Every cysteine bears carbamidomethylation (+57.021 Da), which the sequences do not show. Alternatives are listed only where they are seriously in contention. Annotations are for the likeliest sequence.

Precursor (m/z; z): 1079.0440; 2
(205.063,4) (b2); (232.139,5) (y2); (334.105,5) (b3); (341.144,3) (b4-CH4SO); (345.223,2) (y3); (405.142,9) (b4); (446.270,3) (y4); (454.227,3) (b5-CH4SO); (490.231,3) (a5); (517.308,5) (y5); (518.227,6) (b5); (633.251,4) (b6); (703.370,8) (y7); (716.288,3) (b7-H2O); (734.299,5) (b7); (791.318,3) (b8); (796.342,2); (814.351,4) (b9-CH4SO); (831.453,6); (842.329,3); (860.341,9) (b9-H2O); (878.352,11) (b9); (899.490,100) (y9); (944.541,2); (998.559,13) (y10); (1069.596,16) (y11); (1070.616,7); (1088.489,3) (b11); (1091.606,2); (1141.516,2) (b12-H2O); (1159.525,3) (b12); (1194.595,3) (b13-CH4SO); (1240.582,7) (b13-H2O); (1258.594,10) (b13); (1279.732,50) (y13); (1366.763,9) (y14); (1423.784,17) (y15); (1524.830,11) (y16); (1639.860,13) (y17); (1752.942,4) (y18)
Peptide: GM[+15.9949]EALDTGSPIAVPVGEATLGR 99%
Mods: oxidation on M2; Error: -2.3 ppm; Measured neutral mass: 2156.073 Da; Residues whose order the peaks leave open: G1-M2, P10-I11, P14-V15, G16-E17, G21-R22

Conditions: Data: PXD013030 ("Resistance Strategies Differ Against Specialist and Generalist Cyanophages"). Recorded for this sample: organism: Synechococcus; treatment: cyanophage infection. Digestion enzyme: trypsin. Tandem mass spectra were obtained on Q Exactive by means of HCD fragmentation.